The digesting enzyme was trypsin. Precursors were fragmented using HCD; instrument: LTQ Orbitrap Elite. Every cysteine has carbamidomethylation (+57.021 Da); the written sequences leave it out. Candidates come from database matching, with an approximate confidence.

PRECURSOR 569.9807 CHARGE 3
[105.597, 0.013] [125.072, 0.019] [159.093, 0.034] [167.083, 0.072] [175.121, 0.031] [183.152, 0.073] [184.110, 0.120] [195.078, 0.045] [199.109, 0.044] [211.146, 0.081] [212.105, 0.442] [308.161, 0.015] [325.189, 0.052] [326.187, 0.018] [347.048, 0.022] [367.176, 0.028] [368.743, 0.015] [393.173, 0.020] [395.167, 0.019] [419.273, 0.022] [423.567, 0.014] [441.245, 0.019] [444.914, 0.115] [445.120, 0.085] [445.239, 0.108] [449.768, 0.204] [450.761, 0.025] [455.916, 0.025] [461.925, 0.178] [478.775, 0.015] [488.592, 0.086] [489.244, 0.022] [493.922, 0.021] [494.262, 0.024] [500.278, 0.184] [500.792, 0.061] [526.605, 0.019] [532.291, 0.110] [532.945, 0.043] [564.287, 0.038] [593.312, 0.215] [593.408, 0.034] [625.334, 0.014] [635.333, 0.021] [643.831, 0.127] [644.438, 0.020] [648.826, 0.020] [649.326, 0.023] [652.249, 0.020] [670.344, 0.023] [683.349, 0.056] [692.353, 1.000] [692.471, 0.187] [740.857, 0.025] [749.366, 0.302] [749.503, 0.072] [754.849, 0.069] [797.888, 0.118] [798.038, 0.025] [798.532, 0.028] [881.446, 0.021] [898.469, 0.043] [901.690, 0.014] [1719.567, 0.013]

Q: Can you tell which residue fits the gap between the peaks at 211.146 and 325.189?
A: Delta = 114.043; match: asparagine (N) (residue mass 114.043).

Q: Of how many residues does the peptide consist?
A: Peptide length = 15 residues.

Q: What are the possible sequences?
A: IPNPTWTPTAGIRQR (very strong)

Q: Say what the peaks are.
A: 159.093 is W immonium, 175.121 is y1, 183.152 is a2, 184.110 is internal PN-CO, 199.109 is internal PT, 211.146 is b2, 212.105 is internal PN, 308.161 is b3-NH3, 325.189 is b3, 326.187 is b3 isotope, 441.245 is y8-NH3 2+, 449.768 is y8 2+, 500.278 is y9 2+, 532.291 is y14 3+, 564.287 is parent-NH3 3+, 593.312 is y10 2+, 635.333 is y11-NH3 2+, 643.831 is y11 2+, 683.349 is y12-H2O 2+, 692.353 is y12 2+, 740.857 is y13-NH3 2+, 749.366 is y13 2+